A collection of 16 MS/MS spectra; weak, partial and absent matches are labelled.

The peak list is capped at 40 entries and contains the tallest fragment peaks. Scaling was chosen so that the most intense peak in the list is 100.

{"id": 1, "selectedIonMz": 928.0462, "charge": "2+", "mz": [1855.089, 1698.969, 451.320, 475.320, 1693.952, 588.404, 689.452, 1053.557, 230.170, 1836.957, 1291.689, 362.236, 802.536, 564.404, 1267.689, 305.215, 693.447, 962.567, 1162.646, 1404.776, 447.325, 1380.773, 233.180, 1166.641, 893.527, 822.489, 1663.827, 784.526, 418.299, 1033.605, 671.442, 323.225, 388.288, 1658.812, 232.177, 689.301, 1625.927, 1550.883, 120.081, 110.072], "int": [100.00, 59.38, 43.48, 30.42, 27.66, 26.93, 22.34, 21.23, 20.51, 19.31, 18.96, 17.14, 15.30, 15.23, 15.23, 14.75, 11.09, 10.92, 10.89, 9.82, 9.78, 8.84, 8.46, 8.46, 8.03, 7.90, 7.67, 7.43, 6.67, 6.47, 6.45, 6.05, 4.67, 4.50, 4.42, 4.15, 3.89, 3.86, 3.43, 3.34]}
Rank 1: (tmtpro)-GIITIC(cam)AEEIK(tmtpro) - 99%
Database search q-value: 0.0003; Protein's organism: Python bivittatus
Interpreted peaks: 451.320 (y1), 564.404 (y2), 693.447 (y3), 822.489 (y4), 893.527 (y5), 1053.557 (y6), 1166.641 (y7), 1267.689 (y8), 1380.773 (y9), 362.236 (b1), 475.320 (b2), 588.404 (b3), 689.452 (b4), 802.536 (b5), 962.567 (b6), 1033.605 (b7), 1162.646 (b8), 1291.689 (b9), 1404.776 (b10), 671.442 (b4-H2O), 784.526 (b5-H2O), 447.325 (a2), 1855.089 (p), 305.215 (intact tag)

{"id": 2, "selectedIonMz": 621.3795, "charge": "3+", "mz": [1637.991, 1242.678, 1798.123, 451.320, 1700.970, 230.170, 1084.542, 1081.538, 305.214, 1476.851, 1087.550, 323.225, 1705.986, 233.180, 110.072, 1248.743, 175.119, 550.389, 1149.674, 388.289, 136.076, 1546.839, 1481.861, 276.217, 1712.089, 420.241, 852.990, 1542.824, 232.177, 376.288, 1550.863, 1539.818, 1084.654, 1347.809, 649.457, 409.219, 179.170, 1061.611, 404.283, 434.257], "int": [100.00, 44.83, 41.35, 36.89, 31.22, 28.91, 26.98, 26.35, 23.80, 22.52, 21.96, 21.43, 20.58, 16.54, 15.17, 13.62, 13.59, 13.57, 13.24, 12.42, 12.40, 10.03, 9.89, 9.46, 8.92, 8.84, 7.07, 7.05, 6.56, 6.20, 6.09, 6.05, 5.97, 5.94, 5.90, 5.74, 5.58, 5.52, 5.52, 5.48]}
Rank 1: (tmtpro)-K(tmtpro)M(ox)EAEVVK(tmtpro) - 80%; something unlisted - 20%
Interpreted peaks: 451.320 (y1), 550.389 (y2), 649.457 (y3), 1061.611 (y7-CH4SO), 1149.674 (b5-CH4SO), 1248.743 (b6-CH4SO), 1347.809 (b7-CH4SO), 305.214 (intact tag)

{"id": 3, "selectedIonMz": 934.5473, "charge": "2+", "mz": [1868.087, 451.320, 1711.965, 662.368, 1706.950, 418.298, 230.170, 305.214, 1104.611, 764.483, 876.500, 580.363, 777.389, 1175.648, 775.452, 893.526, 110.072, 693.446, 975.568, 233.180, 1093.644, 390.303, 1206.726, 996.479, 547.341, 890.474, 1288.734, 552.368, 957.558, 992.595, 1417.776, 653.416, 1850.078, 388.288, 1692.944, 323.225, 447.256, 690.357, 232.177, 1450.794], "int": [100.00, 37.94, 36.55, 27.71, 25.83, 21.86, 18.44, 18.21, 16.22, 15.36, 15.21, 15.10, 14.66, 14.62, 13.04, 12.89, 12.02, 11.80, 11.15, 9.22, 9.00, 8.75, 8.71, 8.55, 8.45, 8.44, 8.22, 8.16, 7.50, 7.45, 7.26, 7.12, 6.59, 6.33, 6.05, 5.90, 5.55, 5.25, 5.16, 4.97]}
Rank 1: (tmtpro)-LEDLTVEALEK(tmtpro) - 99%
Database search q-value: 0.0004; Protein's organism: Python bivittatus
Interpreted peaks: 451.320 (y1), 580.363 (y2), 693.446 (y3), 764.483 (y4), 893.526 (y5), 992.595 (y6), 1093.644 (y7), 1206.726 (y8), 1450.794 (y10), 418.298 (b1), 547.341 (b2), 662.368 (b3), 775.452 (b4), 876.500 (b5), 975.568 (b6), 1104.611 (b7), 1175.648 (b8), 1288.734 (b9), 1417.776 (b10), 957.558 (b6-H2O), 390.303 (a1), 1868.087 (p), 305.214 (intact tag)

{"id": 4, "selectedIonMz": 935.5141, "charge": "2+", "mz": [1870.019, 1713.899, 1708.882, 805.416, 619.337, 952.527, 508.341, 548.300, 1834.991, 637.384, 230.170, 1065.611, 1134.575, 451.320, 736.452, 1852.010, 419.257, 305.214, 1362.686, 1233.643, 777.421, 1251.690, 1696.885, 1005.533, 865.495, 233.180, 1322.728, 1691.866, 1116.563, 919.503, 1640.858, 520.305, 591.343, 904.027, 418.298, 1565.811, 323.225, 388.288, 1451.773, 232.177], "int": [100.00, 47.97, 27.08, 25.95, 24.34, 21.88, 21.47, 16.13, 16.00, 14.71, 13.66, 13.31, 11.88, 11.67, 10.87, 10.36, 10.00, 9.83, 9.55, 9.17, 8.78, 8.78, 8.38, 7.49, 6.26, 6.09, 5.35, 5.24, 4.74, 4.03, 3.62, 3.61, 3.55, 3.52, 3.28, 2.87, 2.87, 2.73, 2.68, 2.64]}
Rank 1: (tmtpro)-NEAWLSEVEGK(tmtpro) - 99%
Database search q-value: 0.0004; Protein's organism: Python bivittatus
Interpreted peaks: 451.320 (y1), 508.341 (y2), 637.384 (y3), 736.452 (y4), 865.495 (y5), 952.527 (y6), 1065.611 (y7), 1251.690 (y8), 1322.728 (y9), 1451.773 (y10), 419.257 (b1), 548.300 (b2), 619.337 (b3), 805.416 (b4), 1005.533 (b6), 1134.575 (b7), 1233.643 (b8), 1362.686 (b9), 1116.563 (b7-H2O), 520.305 (a2), 591.343 (a3), 777.421 (a4), 1870.019 (p), 305.214 (intact tag)

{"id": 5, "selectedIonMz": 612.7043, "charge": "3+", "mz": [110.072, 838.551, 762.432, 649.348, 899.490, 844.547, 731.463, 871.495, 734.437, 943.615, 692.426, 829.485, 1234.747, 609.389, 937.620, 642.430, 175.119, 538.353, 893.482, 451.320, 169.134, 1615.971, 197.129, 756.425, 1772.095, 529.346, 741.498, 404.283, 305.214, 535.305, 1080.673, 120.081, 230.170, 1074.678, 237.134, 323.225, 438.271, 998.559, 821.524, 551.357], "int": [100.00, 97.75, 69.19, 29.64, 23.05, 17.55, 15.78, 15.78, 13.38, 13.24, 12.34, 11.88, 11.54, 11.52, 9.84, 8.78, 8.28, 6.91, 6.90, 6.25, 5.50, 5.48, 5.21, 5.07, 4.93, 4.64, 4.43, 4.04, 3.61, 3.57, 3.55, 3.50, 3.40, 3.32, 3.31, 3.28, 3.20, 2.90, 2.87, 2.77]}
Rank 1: (tmtpro)-VVDLLVHM(ox)ASK(tmtpro) - 99%
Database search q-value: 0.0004; Protein's organism: Python bivittatus
Interpreted peaks: 451.320 (y1), 538.353 (y2), 609.389 (y3), 756.425 (y4), 893.482 (y5), 404.283 (b1), 731.463 (b4), 844.547 (b5), 943.615 (b6), 1080.673 (b7), 692.426 (y4-CH4SO), 829.485 (y5-CH4SO), 1234.747 (b9-CH4SO), 110.072 (imm. H), 305.214 (intact tag)

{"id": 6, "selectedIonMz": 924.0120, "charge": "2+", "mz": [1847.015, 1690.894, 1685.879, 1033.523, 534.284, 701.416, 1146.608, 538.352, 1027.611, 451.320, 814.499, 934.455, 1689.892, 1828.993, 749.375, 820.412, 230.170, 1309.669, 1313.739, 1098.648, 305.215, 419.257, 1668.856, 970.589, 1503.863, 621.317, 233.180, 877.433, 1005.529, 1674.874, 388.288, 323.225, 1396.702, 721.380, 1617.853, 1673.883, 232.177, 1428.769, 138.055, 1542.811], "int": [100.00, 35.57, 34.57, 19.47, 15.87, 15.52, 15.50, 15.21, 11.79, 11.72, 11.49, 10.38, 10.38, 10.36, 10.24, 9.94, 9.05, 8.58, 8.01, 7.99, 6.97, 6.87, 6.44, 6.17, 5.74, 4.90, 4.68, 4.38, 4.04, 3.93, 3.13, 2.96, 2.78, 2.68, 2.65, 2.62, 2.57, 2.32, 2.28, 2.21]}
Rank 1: (tmtpro)-NDSQAGGVLYSK(tmtpro) - 99%
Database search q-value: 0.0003; Protein's organism: Python bivittatus
Interpreted peaks: 451.320 (y1), 538.352 (y2), 701.416 (y3), 814.499 (y4), 970.589 (y6), 1027.611 (y7), 1098.648 (y8), 1313.739 (y10), 1428.769 (y11), 419.257 (b1), 534.284 (b2), 621.317 (b3), 749.375 (b4), 820.412 (b5), 877.433 (b6), 934.455 (b7), 1033.523 (b8), 1146.608 (b9), 1309.669 (b10), 1396.702 (b11), 721.380 (a4), 1005.529 (a8), 1847.015 (p), 305.215 (intact tag)

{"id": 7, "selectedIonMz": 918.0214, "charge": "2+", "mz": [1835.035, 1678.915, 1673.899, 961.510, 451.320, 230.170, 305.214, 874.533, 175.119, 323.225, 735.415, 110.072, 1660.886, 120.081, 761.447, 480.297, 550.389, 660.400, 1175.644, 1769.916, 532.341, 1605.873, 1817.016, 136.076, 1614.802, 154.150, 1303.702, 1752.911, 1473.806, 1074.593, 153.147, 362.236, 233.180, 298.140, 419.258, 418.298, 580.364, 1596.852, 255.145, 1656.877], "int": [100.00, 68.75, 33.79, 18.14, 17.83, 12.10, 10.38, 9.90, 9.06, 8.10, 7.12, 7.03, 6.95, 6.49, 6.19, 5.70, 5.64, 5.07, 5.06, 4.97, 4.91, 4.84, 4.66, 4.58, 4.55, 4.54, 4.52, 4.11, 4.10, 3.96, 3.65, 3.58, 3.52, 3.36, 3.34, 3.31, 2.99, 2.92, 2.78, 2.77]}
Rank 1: (tmtpro)-GGLQTLPEALAAFSR - 99%
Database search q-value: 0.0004; Protein's organism: Python bivittatus
Interpreted peaks: 175.119 (y1), 735.415 (y7), 961.510 (y9), 1074.593 (y10), 1175.644 (y11), 1303.702 (y12), 1473.806 (y14), 362.236 (b1), 419.258 (b2), 532.341 (b3), 660.400 (b4), 761.447 (b5), 874.533 (b6), 1835.035 (p), 298.140 (internal-PEA), 120.081 (imm. F), 305.214 (intact tag)

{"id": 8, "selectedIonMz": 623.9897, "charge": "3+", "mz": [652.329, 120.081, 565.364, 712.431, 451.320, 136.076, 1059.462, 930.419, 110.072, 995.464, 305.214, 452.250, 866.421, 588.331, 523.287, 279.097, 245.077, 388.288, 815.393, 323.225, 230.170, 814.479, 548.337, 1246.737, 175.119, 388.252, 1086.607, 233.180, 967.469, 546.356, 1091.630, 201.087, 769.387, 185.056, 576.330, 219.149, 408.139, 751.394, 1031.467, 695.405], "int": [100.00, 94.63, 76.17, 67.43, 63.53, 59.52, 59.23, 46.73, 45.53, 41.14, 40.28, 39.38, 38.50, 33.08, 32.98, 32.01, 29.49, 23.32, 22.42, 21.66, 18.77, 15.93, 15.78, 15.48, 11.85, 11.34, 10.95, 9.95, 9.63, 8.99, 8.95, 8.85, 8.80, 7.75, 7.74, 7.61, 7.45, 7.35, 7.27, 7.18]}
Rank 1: (tmtpro)-M(ox)AEYDEVFNK(tmtpro) - 99%
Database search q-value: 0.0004; Protein's organism: Python bivittatus
Interpreted peaks: 451.320 (y1), 565.364 (y2), 712.431 (y3), 452.250 (b1), 523.287 (b2), 652.329 (b3), 815.393 (b4), 930.419 (b5), 1059.462 (b6), 548.337 (y2-NH3), 695.405 (y3-NH3), 588.331 (b3-CH4SO), 751.394 (b4-CH4SO), 866.421 (b5-CH4SO), 995.464 (b6-CH4SO), 1031.467 (a6), 201.087 (internal-AE), 245.077 (internal-DE), 279.097 (internal-YD), 408.139 (internal-EYD), 120.081 (imm. F), 136.076 (imm. Y), 305.214 (intact tag)

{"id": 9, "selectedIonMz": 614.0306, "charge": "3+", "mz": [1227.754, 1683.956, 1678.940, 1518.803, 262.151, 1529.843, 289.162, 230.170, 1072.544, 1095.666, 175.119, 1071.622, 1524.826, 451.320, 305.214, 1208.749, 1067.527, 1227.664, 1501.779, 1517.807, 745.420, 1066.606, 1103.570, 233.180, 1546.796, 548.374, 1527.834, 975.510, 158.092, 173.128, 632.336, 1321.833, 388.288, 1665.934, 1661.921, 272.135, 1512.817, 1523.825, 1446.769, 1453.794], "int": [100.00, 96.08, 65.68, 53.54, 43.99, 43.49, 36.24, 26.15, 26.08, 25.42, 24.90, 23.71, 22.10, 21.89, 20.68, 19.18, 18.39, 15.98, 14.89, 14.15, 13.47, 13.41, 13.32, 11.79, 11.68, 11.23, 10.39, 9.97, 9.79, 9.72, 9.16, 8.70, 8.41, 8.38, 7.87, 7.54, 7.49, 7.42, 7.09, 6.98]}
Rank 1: (tmtpro)-K(tmtpro)QTEILQESR - 99%
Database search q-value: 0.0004; Protein's organism: Python bivittatus
Interpreted peaks: 175.119 (y1), 262.151 (y2), 632.336 (y5), 745.420 (y6), 975.510 (y8), 1103.570 (y9), 1095.666 (b4), 1208.749 (b5), 1321.833 (b6), 158.092 (y1-NH3), 305.214 (intact tag)

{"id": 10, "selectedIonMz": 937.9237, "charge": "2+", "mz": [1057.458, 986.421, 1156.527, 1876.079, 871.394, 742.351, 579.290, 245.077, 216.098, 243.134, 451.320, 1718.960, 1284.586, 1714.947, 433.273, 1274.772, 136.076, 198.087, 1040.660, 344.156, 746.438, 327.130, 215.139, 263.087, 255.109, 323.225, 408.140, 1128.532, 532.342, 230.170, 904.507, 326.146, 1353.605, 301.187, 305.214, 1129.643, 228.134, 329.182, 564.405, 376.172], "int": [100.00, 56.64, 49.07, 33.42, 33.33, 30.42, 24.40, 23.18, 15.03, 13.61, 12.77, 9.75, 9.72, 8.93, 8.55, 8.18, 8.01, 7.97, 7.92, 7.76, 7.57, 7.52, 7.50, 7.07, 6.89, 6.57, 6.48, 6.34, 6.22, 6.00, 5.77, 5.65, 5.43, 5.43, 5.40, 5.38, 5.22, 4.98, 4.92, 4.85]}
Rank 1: (tmtpro)-GGC(cam)YEDAVQSGAIED - 99%
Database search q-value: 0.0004; Protein's organism: Python bivittatus
Interpreted peaks: 263.087 (y2), 376.172 (y3), 579.290 (b3), 742.351 (b4), 871.394 (b5), 986.421 (b6), 1057.458 (b7), 1156.527 (b8), 1284.586 (b9), 245.077 (y2-H2O), 1353.605 (b10-H2O), 1128.532 (a8), 198.087 (internal-QS-H2O), 215.139 (internal-IE-CO), 216.098 (internal-QS), 228.134 (internal-VQ), 243.134 (internal-IE), 329.182 (internal-SGAI), 344.156 (internal-QSGA), 408.140 (internal-YED), 136.076 (imm. Y), 305.214 (intact tag)

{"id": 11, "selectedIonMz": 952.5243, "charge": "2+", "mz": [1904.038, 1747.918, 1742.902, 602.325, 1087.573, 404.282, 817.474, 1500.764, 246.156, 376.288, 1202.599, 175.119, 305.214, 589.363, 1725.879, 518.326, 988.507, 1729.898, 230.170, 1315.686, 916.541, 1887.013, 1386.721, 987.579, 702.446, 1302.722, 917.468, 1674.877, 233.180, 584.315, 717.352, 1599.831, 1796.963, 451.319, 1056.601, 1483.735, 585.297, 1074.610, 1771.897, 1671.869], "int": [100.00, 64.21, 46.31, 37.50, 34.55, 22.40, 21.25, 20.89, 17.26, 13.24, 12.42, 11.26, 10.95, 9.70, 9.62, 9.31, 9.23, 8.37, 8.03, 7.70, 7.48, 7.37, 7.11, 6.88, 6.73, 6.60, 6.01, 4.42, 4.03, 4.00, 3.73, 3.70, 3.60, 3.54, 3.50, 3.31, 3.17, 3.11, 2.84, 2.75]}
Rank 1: (tmtpro)-VNALDVASLDQVEAR - 99%
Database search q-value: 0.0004; Protein's organism: Python bivittatus
Interpreted peaks: 175.119 (y1), 246.156 (y2), 602.325 (y5), 717.352 (y6), 917.468 (y8), 988.507 (y9), 1087.573 (y10), 1202.599 (y11), 1315.686 (y12), 1386.721 (y13), 1500.764 (y14), 404.282 (b1), 518.326 (b2), 589.363 (b3), 702.446 (b4), 817.474 (b5), 916.541 (b6), 987.579 (b7), 1074.610 (b8), 1302.722 (b10), 584.315 (y5-H2O), 585.297 (y5-NH3), 1483.735 (y14-NH3), 1056.601 (b8-H2O), 376.288 (a1), 1904.038 (p), 305.214 (intact tag)

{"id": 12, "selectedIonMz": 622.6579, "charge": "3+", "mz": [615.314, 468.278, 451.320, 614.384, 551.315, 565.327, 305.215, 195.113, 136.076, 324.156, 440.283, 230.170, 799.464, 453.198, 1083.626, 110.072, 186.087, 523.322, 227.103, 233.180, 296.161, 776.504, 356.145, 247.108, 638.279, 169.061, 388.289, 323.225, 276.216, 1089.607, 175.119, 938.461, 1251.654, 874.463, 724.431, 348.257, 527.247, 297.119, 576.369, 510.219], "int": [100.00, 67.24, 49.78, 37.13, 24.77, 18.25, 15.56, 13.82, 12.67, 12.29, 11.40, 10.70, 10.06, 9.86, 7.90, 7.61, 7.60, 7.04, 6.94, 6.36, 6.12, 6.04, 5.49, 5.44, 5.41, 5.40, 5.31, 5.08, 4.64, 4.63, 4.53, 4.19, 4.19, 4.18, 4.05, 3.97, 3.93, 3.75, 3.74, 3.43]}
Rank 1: (tmtpro)-YM(ox)PPEEGQYK(tmtpro) - 99%
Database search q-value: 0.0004; Protein's organism: Python bivittatus
Interpreted peaks: 451.320 (y1), 614.384 (y2), 799.464 (y4), 1251.654 (y8), 468.278 (b1), 615.314 (b2), 938.461 (b5), 724.431 (y3-H2O), 551.315 (b2-CH4SO), 874.463 (b5-CH4SO), 440.283 (a1), 186.087 (internal-GQ), 195.113 (internal-PP), 227.103 (internal-PE), 324.156 (internal-PPE), 356.145 (internal-PEE), 453.198 (internal-PPEE), 510.219 (internal-PPEEG), 638.279 (internal-PPEEGQ), 136.076 (imm. Y), 305.215 (intact tag)

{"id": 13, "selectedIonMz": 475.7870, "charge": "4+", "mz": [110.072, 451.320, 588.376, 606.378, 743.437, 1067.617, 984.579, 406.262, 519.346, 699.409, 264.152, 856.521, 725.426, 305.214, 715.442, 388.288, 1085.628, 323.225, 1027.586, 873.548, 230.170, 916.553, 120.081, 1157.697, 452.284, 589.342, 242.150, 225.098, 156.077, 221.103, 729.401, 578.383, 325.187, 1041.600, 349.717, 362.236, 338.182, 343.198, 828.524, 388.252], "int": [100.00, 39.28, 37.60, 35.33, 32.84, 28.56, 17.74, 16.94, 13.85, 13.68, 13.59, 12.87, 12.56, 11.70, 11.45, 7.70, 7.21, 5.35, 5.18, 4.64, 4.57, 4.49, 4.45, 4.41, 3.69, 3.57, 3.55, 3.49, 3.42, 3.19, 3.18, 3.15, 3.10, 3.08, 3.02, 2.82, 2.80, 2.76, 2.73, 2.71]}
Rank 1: (tmtpro)-TISHLQTVQHK(tmtpro) - 99%
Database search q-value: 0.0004; Protein's organism: Python bivittatus
Interpreted peaks: 451.320 (y1), 588.376 (y2), 916.553 (y5), 1157.697 (y7), 406.262 (b1), 519.346 (b2), 606.378 (b3), 743.437 (b4), 856.521 (b5), 984.579 (b6), 1085.628 (b7), 699.409 (y3-NH3), 1027.586 (y6-NH3), 725.426 (b4-H2O), 1067.617 (b7-H2O), 578.383 (a3), 715.442 (a4), 828.524 (a5), 225.098 (internal-SH), 242.150 (internal-LQ), 325.187 (internal-LQT-H2O), 338.182 (internal-ISH), 343.198 (internal-LQT), 110.072 (imm. H), 305.214 (intact tag)

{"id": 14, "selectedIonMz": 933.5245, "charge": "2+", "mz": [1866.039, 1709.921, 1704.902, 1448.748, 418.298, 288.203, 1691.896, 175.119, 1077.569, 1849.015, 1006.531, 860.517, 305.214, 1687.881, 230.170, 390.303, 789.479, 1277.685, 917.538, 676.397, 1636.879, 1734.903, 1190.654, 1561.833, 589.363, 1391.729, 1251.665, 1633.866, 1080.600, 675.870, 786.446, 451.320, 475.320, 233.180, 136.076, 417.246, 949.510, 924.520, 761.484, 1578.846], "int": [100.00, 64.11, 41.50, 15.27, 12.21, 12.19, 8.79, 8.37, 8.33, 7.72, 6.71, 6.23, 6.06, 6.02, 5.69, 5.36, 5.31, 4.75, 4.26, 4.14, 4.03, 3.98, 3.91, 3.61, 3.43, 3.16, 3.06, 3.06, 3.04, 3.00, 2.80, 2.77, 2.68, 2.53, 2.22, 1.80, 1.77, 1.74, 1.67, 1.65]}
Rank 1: (tmtpro)-LGNSLAGYGNVVELR - 99%
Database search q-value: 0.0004; Protein's organism: Python bivittatus
Interpreted peaks: 175.119 (y1), 288.203 (y2), 417.246 (y3), 786.446 (y7), 949.510 (y8), 1006.531 (y9), 1077.569 (y10), 1190.654 (y11), 1277.685 (y12), 1391.729 (y13), 1448.748 (y14), 418.298 (b1), 475.320 (b2), 589.363 (b3), 676.397 (b4), 789.479 (b5), 860.517 (b6), 917.538 (b7), 1080.600 (b8), 1251.665 (b10), 1578.846 (b13), 390.303 (a1), 761.484 (a5), 924.520 (p-H2O²⁺), 1866.039 (p), 136.076 (imm. Y), 305.214 (intact tag)

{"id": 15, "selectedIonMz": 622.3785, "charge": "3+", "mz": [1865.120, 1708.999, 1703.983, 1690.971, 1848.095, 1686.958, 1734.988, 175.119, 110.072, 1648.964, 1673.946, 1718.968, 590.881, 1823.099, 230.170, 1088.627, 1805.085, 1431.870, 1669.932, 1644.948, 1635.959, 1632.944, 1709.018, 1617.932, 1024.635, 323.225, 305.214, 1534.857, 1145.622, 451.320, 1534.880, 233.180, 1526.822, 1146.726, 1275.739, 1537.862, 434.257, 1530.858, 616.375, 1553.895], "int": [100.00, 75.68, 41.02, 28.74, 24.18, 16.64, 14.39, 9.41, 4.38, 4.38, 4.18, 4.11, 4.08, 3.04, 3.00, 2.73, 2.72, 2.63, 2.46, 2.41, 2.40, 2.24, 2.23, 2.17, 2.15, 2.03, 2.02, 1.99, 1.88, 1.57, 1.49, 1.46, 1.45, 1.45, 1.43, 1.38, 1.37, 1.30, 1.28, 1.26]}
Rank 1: (tmtpro)-EREQLANLK(tmtpro)R - 90%
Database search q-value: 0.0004; Protein's organism: Python bivittatus
Interpreted peaks: 175.119 (y1), 1146.726 (y7), 1431.870 (y9), 434.257 (b1), 1145.622 (b7), 616.375 (p-H2O³⁺), 1865.120 (p), 305.214 (intact tag)

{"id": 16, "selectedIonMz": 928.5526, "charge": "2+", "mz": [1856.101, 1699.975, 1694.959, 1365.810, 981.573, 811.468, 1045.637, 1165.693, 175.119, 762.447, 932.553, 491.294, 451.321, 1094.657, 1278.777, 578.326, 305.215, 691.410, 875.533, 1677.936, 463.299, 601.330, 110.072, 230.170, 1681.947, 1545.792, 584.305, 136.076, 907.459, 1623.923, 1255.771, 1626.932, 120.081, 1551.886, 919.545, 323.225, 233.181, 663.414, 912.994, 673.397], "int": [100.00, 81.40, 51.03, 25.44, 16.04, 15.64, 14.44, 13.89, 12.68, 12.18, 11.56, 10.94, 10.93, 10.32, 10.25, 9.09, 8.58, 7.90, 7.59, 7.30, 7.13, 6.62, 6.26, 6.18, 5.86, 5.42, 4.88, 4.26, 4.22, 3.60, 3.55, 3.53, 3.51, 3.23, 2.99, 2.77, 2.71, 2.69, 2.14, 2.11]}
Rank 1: (tmtpro)-WSLALGLPLPLSER - 99%
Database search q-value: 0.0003; Protein's organism: Python bivittatus
Interpreted peaks: 175.119 (y1), 601.330 (y5), 811.468 (y7), 981.573 (y9), 1094.657 (y10), 1165.693 (y11), 1278.777 (y12), 1365.810 (y13), 491.294 (b1), 578.326 (b2), 691.410 (b3), 762.447 (b4), 875.533 (b5), 932.553 (b6), 1045.637 (b7), 1255.771 (b9), 584.305 (y5-NH3), 673.397 (b3-H2O), 463.299 (a1), 663.414 (a3), 919.545 (p-H2O²⁺), 1856.101 (p), 305.215 (intact tag)

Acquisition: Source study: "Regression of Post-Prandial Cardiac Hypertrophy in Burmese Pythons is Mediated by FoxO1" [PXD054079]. Species sampled: Python bivittatus. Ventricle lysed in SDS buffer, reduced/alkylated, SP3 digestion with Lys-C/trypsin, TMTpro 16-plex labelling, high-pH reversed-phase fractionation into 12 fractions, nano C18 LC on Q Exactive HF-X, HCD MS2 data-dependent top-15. Proteins were subjected to digestion with trypsin. Acquisition was done on Q Exactive HF-X. The software merged each recognised isotope cluster into one peak at charge 1.